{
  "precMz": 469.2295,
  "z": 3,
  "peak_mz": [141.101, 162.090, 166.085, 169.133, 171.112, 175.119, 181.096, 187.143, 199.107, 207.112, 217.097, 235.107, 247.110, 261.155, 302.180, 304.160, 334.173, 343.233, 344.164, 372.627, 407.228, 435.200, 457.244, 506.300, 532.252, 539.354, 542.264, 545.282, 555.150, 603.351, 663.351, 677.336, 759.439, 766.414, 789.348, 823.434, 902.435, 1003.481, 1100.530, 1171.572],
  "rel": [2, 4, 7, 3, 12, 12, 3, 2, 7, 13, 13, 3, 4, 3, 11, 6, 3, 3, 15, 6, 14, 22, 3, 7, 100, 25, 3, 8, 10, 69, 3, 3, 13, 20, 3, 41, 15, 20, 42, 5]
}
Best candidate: FSAPTLEDHFNK [very high, 99%]
Formula: C64H92N16O20; Monoisotopic mass: 1404.6674 Da; Precursor error: -0.5 ppm; Intensity explained: 22%; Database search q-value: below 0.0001; Source protein: Microfibrillar-associated protein 1 (MFAP1, P55081); Taxon: Homo sapiens; Cleavage: one end was not made by the enzyme
Peak identities: 207.11: a2 | 217.10: b2-H2O | 235.11: b2 | 261.16: y2 | 545.28: y4 | 789.35: y6 | 902.44: y7 | 1003.48: y8 | 1100.53: y9 | 1171.57: y10

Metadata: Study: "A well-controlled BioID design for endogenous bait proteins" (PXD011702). The sample comes from Homo sapiens. Recorded for this sample: strain: HCT116; material: cells; treatment: doxorubicin and biotin; dose: doxorubicin 1 µM; biotin 50 µM; time: 24 h; medium: McCoy's 5A with dialyzed FBS; extract: streptavidin enrichment of biotinylated proteins. Digest: trypsin. The instrument in this experiment was Q Exactive. Charge deconvolution was applied to those fragments whose charge was readable.